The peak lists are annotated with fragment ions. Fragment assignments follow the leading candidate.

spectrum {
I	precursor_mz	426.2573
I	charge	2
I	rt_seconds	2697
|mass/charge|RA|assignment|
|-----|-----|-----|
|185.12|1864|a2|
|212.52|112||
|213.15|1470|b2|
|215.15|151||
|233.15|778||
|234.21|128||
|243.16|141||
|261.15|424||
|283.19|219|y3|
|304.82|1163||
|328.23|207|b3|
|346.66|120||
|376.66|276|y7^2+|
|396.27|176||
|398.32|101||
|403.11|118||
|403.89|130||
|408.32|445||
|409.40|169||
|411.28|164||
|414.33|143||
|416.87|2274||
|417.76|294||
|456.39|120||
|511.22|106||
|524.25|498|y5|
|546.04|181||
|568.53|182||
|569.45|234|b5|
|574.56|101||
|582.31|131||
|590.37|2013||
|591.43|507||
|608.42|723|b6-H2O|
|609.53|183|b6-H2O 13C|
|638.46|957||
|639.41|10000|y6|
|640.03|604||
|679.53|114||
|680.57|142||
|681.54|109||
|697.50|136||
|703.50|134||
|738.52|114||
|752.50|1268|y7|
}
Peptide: VLDQLGAK[Label:13C(6)15N(2)] - very strong
PTMs: a heavy SILAC label on K8 | Chemical formula: C31[13C]6H66N8[15N]2O12 | Mass error: -0.4 ppm | Intensity explained: 57% | Source protein: Enoyl-[acyl-carrier-protein] reductase [NADPH] (NWMN_0881, A0A0H3K7V7) | Location: 27-34 | Observed mass: 850.500 Da | Order not shown by the fragments: Q4-L5, G6-K8

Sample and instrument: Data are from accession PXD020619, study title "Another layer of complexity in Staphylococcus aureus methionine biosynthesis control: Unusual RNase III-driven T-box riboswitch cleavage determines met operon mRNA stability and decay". Organism: Staphylococcus aureus subsp. aureus str. Newman. Proteins were proteolysed with trypsin. MS2 fragmentation method: CID. MS2 resolution: low (0.5 m/z tolerance).